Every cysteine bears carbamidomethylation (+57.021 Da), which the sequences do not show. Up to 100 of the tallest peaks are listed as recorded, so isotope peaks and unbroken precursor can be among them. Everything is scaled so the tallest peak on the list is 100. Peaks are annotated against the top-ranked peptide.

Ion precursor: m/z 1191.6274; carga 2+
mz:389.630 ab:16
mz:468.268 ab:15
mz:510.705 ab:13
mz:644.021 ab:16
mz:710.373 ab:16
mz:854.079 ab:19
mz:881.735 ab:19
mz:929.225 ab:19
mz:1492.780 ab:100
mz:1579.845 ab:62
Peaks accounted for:
710.373 y6
1492.780 y13
1579.845 y14
Leading candidate: ELAVGLGYSPLDSKELLESFSK (weak, 60%)
Precursor neutral mass: 2381.240 Da

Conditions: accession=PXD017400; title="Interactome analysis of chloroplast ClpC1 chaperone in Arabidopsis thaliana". Source organism: Arabidopsis thaliana. Proteolysis was carried out with trypsin. Measurements were performed with Q Exactive as the instrument.